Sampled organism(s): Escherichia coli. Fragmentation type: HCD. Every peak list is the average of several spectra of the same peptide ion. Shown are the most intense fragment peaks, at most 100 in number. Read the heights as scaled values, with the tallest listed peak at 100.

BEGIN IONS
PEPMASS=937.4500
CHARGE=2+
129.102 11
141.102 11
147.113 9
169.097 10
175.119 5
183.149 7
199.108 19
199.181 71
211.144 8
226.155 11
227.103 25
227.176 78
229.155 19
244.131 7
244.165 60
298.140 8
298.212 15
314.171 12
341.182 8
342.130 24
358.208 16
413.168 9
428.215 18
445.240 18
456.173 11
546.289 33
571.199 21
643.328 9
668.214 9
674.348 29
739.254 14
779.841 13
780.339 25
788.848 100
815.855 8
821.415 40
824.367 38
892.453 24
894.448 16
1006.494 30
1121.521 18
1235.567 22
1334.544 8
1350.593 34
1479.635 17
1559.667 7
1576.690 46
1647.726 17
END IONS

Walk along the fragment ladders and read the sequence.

The neutral mass of the precursor (m/z 937.4500, 2+) is 1872.885 Da.

y ladder, read from the C-terminal end, beginning with water plus a proton (19.018):
y1 147.113: +128.095 = K
y2 244.165: +97.052 = P
y3 358.208: +114.043 = N
y4 445.240: +87.032 = S
y5 546.289: +101.049 = T
y6 674.348: +128.059 = Q
y7 821.415: +147.067 = F
y8 892.453: +71.038 = A
y9 1006.494: +114.041 = N
y10 1121.521: +115.027 = D
y11 1235.567: +114.046 = N
y12 1350.593: +115.026 = D
y13 1479.635: +129.042 = E
y14 1576.690: +97.055 = P
y15 1647.726: +71.036 = A
MH+ - last y ion: 226.17 = possibly L/I + L/I

b-ion series, N-terminus onward, starting at 1.007 (a proton):
b2 227.176: +226.169 = possibly L/I + L/I
b3 298.212: +71.036 = A

These singly charged ions give only part of the sequence: [226.169]APEDNDNAFQTSNPK.

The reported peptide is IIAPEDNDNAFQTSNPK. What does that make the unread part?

II accounts for the 226.169 gap (calc. 226.168).
Its calculated mass is 1872.885 Da, and the precursor gives 1872.885.

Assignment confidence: 0.99
Ion assignments: 129.102 [y1-H2O], 141.102 [internal-AP-CO], 147.113 [y1], 169.097 [internal-AP], 199.108 [internal-PE-CO], 199.181 [a2], 226.155 [y2-H2O], 227.103 [internal-PE], 227.176 [b2], 244.165 [y2], 298.140 [internal-APE], 298.212 [b3], 341.182 [y3-NH3], 342.130 [internal-PED], 358.208 [y3], 413.168 [internal-APED], 428.215 [y4-NH3], 445.240 [y4], 456.173 [internal-PEDN], 546.289 [y5], 571.199 [internal-PEDND], 674.348 [y6], 779.841 [y14-H2O++], 780.339 [y14-NH3++], 788.848 [y14++], 815.855 [y15-NH3++], 821.415 [y7], 824.367 [y15++], 892.453 [y8], 1006.494 [y9], 1121.521 [y10], 1235.567 [y11], 1350.593 [y12], 1479.635 [y13], 1559.667 [y14-NH3], 1576.690 [y14], 1647.726 [y15]